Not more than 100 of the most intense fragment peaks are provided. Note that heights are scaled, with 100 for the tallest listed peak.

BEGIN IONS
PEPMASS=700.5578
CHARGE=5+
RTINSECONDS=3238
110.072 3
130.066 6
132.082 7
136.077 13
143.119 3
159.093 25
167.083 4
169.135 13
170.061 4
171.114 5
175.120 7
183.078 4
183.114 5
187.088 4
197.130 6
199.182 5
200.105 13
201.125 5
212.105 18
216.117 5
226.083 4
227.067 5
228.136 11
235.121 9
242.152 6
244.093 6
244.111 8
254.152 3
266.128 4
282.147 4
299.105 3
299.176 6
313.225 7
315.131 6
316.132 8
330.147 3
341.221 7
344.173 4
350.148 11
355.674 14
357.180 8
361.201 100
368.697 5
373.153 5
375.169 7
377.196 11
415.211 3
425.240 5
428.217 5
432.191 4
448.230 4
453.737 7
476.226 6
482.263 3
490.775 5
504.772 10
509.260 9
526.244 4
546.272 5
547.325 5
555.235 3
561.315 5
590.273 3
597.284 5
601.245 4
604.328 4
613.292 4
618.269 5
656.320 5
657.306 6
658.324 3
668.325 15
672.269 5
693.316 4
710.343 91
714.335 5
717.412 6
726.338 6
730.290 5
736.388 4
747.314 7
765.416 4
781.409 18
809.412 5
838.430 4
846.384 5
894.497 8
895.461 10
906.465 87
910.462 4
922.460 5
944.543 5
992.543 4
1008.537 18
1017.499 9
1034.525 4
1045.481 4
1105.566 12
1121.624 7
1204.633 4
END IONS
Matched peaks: 110.072 immonium H | 136.077 immonium Y | 143.119 internal LG-CO | 159.093 immonium W | 171.114 internal LG | 175.120 y1 | 197.130 b2-CH4SO | 200.105 internal QA | 212.105 internal PN | 228.136 internal LGG | 235.121 internal PH | 242.152 internal IQ | 244.093 internal QD | 244.111 internal GW | 266.128 internal HQ | 299.176 internal VAQ | 315.131 internal QDA | 316.132 internal WE | 341.221 internal LLGG | 344.173 y2-NH3 | 350.148 internal PHD | 355.674 y5^2 | 357.180 internal IQD | 361.201 y2 | 373.153 internal GWE | 375.169 internal PNY | 428.217 internal IQDA | 432.191 internal PNYG | 453.737 y7^2 | 476.226 y3 | 504.772 b10^2 | 526.244 b4 | 546.272 internal PVPHD | 561.315 b11^2 | 597.284 b5 | 604.328 b6-CH4SO | 613.292 y4 | 618.269 internal PNYGW | 668.325 b6 | 693.316 y5-NH3 | 710.343 y5 | 717.412 b7-CH4SO | 747.314 internal PNYGWE | 781.409 b7 | 809.412 y6 | 894.497 b8 | 906.465 y7 | 944.543 b10-CH4SO | 1008.537 b10 | 1017.499 y8-NH3 | 1034.525 y8 | 1105.566 y9 | 1121.624 b11 | 1204.633 y10
ID: LM(+15.99)HQAALLGGLIQDAPNYGWEVAQPVPHDWR
Confidence: almost certain, 99%
Alternatives: none
Formula: C159H236N44O44S
Precursor mass error: +6.4 ppm
Explained intensity: 75%
Bonds covered: 17 of 30
Protein match: Thioredoxin reductase 2, mitochondrial (TXNRD2, Q9NNW7)
Residues the ladder does not order: L1-Q4, I12-E21

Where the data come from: Biological source: Homo sapiens. The digesting enzyme was trypsin. The technique used to fragment the peptides was HCD.